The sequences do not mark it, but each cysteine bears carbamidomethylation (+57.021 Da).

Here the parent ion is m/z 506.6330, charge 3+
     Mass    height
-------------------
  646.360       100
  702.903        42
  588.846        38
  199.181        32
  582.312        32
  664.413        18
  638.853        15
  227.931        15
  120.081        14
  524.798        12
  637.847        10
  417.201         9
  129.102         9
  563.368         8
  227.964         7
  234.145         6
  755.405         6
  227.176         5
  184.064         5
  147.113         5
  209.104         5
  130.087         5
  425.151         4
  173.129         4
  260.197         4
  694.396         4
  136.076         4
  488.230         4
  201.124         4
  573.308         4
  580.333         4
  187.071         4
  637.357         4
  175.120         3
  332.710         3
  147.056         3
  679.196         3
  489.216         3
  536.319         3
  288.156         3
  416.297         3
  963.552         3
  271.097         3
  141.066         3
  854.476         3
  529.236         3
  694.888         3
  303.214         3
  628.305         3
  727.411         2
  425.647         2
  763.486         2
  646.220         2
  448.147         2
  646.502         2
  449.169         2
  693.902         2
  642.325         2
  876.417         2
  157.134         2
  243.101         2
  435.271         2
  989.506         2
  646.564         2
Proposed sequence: LIDGREAVTFLRK
Confidence in the match: confident, 99%
Molecular formula: C68H116N20O19; Theoretical neutral mass: 1516.8726 Da; Precursor mass error: +3.0 ppm; Explained intensity: 64%; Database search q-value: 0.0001; Observed mass: 1516.877 Da; Order taken from the database: G4-R5, E6-A7
Marked peaks: 147.11 -> y1, 303.21 -> y2, 416.30 -> y3, 563.37 -> y4, 664.41 -> y5, 332.71 -> y5^2, 763.49 -> y6, 963.55 -> y8, 588.85 -> y10^2, 646.36 -> y11^2, 702.90 -> y12^2, 227.18 -> b2, 755.41 -> b7, 854.48 -> b8, 129.10 -> y1-18, 130.09 -> y1-17, 580.33 -> y10-17^2, 637.36 -> y11-18^2, 637.85 -> y11-17^2, 693.90 -> y12-18^2, 694.40 -> y12-17^2, 199.18 -> a2, 727.41 -> a7, 173.13 -> VT-28 internal, 201.12 -> VT internal, 120.08 -> immonium F

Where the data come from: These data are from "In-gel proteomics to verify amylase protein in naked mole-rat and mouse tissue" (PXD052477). Species in the dataset: Mus musculus and Heterocephalus glaber. Recorded for this sample: extract: in-gel tryptic digest. For digestion, trypsin was used. The instrument in this experiment was Orbitrap Exploris 480; ions were fragmented by HCD.